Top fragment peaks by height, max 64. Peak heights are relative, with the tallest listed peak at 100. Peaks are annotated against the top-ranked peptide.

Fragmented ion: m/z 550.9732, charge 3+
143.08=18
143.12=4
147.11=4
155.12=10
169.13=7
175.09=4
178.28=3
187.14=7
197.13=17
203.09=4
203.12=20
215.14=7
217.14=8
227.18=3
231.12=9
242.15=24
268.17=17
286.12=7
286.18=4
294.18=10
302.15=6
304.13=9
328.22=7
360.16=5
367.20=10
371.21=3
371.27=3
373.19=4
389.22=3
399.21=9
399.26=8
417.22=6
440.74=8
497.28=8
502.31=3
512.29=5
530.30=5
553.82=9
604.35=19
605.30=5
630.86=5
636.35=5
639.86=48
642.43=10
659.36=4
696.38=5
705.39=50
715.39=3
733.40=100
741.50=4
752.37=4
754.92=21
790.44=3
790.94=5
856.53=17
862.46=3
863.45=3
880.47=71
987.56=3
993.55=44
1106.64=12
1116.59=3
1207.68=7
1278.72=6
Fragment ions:
y(1)	147.11
y(2)	294.18
y(5)	636.35
y(6)	733.40
y(6)²⁺	367.20
y(7)	880.47
y(7)²⁺	440.74
y(8)	993.55
y(8)²⁺	497.28
y(9)	1106.64
y(9)²⁺	553.82
y(10)	1207.68
y(10)²⁺	604.35
y(11)	1278.72
y(11)²⁺	639.86
y(12)²⁺	705.39
y(13)²⁺	754.92
y(14)²⁺	790.44
b(2)	143.08
b(3)	242.15
b(4)	373.19
y(6)-H2O	715.39
y(7)-H2O	862.46
y(7)-NH3	863.45
y(11)-H2O²⁺	630.86
y(12)-H2O²⁺	696.38
int. MA-CO	175.09
int. TL-CO	187.14
int. TL-H2O	197.13
int. MA	203.09
int. VM-CO	203.12
int. TL	215.14
int. LL	227.18
int. VM	231.12
int. ATL-H2O	268.17
int. MAT-H2O	286.12
int. ATL	286.18
int. AVM	302.15
int. MAT	304.13
int. TLL	328.22
int. ATLL	399.26
int. MATL	417.22
y(14)²⁺ iso1	790.94
Proposed sequence: AAVMATLLFPGREFK, 0.99
Elemental formula: C77H123N19O19S
Mass error: +0.9 ppm
Protein's organism: Homo sapiens
Stretches of unproven order: G11-E13

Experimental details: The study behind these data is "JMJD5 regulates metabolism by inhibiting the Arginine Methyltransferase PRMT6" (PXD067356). Organisms in this study: Homo sapiens and Mus musculus. Conditions of this sample: genotype: JMJD5 wild type. The protein sample was treated with trypsin for digestion. The spectra come from Orbitrap Fusion Lumos, and fragmentation was by HCD.